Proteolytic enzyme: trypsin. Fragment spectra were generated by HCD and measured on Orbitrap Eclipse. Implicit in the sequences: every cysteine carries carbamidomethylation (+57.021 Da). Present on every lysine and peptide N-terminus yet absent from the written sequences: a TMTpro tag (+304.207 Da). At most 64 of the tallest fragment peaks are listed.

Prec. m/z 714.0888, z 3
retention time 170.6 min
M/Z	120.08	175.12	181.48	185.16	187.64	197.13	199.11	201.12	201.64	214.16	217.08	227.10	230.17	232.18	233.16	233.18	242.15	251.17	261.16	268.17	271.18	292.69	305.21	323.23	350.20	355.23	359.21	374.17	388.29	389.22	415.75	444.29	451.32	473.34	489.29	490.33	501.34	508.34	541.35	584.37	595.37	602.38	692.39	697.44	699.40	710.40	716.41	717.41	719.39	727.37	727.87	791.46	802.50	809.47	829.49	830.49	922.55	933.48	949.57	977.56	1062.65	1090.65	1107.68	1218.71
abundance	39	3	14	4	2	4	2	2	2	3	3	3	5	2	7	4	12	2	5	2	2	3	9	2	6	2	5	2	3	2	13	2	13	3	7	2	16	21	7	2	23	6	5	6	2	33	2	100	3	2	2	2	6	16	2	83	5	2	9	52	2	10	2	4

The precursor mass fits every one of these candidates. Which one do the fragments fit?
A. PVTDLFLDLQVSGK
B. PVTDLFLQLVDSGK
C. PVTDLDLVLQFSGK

Answer: B, PVTDLFLQLVDSGK.

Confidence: very high, 99%
Annotation: 451.32 (y1 +K) | 508.34 (y2 +G) | 595.37 (y3 +S) | 710.40 (y4 +D) | 809.47 (y5 +V) | 922.55 (y6 +L) | 501.34 (b2 +PV) | 602.38 (b3 +T) | 717.41 (b4 +D) | 830.49 (b5 +L) | 977.56 (b6 +F) | 1090.65 (b7 +L) | 1218.71 (b8 +Q) | 490.33 (y2-H2O) | 692.39 (y4-H2O) | 791.46 (y5-H2O) | 584.37 (b3-H2O) | 699.40 (b4-H2O) | 473.34 (a2) | 802.50 (a5) | 949.57 (a6) | 1062.65 (a7) | 201.12 (internal VT) | 214.16 (internal LQ-CO) | 217.08 (internal TD) | 233.16 (internal LF-CO) | 242.15 (internal LQ) | 261.16 (internal LF) | 355.23 (internal LQL) | 389.22 (internal FLQ) | 120.08 (imm. F) | 305.21 (whole tag)